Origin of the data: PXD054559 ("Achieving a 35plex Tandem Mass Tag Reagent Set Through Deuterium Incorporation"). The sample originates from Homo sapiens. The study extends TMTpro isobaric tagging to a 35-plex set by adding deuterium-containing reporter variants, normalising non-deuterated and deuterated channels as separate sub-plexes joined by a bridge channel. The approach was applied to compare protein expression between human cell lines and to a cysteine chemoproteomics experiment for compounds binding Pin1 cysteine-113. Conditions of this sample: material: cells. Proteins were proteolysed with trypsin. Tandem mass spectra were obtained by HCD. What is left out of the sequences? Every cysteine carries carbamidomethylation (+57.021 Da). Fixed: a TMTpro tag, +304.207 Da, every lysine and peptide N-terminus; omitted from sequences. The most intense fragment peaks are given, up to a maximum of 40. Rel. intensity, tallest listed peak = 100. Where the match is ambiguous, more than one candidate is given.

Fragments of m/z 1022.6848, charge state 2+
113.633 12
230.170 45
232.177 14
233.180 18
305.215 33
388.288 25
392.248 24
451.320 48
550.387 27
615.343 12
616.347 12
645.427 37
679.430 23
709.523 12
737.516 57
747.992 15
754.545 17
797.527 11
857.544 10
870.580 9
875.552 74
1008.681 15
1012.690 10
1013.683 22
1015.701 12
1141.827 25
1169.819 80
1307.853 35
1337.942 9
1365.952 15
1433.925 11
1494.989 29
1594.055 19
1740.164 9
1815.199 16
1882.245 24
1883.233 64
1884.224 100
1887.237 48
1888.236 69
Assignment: KKPVEVK
Estimated probability: 95%
PTMs: only the fixed ones
Formula: C70[13C]28H170N14[15N]8O22
Calculated monoisotopic mass: 2043.3562 Da
Bonds covered: 5 of 6
Protein match: FACT complex subunit SSRP1 (SSRP1, Q08945)
Protein positions: 533-539
Order not shown by the fragments: P3-V4
Annotated peaks:
113.633 12 ?
230.170 45 ?
232.177 14 ?
233.180 18 ?
305.215 33 cleaved tag
388.288 25 ?
392.248 24 ?
451.320 48 y1
550.387 27 y2
615.343 12 ?
616.347 12 ?
645.427 37 y6-H2O^2+
679.430 23 y3
709.523 12 a1
737.516 57 b1
747.992 15 b5^2+
754.545 17 ?
797.527 11 b6^2+
857.544 10 y5-H2O
870.580 9 ?
875.552 74 y5
1008.681 15 ?
1012.690 10 ?
1013.683 22 p-H2O^2+
1015.701 12 ?
1141.827 25 a2
1169.819 80 b2
1307.853 35 y6
1337.942 9 ?
1365.952 15 ?
1433.925 11 ?
1494.989 29 b5
1594.055 19 b6
1740.164 9 ?
1815.199 16 ?
1882.245 24 ?
1883.233 64 ?
1884.224 100 ?
1887.237 48 ?
1888.236 69 ?